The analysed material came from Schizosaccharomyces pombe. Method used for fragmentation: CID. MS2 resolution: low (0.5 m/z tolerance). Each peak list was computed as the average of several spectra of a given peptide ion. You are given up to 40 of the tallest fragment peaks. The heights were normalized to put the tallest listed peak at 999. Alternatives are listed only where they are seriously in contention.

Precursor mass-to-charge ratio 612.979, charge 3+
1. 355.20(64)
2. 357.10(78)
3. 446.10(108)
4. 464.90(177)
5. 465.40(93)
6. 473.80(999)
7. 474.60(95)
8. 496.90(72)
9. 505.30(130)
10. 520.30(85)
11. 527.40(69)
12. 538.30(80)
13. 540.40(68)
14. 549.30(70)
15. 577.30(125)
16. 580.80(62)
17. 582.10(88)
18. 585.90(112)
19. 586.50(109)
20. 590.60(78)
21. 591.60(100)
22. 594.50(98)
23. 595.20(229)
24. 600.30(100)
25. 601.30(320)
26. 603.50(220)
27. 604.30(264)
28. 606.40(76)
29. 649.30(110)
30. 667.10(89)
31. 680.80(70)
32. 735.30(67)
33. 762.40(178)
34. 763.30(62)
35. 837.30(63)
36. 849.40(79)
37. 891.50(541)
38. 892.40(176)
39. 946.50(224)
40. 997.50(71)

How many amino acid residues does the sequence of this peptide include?
It contains 16 residues.

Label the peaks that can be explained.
{"464.90": "y9-18(2+)", "473.80": "y9(2+)", "505.30": "y5", "520.30": "b4", "538.30": "y10(2+)", "585.90": "y11-18(2+)", "595.20": "y11(2+)", "606.40": "y6", "649.30": "b5", "667.10": "b11(2+)", "735.30": "y7", "762.40": "b6", "763.30": "b6 iso1", "849.40": "y8", "891.50": "b7", "892.40": "b7 iso1", "946.50": "y9"}

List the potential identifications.
KYDLEIEPNETGSTLK [confident, 99%]

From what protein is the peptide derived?
Ubiquitin carboxyl-terminal hydrolase 6 (ubp6, Q92353), residues 13 to 28.

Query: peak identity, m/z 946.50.
Identity of m/z 946.50: y9 - the last 9 residues (PNETGSTLK), charge 1+.